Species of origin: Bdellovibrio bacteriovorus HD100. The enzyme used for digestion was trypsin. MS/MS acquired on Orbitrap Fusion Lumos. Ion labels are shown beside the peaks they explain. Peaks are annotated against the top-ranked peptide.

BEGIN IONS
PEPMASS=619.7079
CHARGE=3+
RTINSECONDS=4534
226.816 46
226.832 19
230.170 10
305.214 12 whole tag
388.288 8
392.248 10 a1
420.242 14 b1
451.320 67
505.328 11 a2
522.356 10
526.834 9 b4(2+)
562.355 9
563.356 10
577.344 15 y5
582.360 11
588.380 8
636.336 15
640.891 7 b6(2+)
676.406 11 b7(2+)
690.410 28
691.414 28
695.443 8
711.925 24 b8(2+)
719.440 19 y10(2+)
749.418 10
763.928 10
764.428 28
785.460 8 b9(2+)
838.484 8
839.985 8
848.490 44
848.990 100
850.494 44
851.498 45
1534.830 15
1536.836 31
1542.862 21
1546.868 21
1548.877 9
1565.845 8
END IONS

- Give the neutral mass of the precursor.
  1856.102 Da, calculated as (m/z − 1.00728) × 3.

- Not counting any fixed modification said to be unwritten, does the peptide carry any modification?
  Yes: a TMTpro tag on the N-terminus and a TMTpro tag on K4.

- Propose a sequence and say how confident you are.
  [+304.2071]-DISK[+304.2071]VEAAFIR
Reliability: 99%

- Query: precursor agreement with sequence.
  With a calculated m/z of 619.7078, the error comes to +0.1 ppm.

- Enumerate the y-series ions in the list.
  y5 and y10.

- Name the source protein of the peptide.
  Membrane protein containing HD superfamily hydrolase domain (Bd1486, Q6MMY4), residues 763 to 773.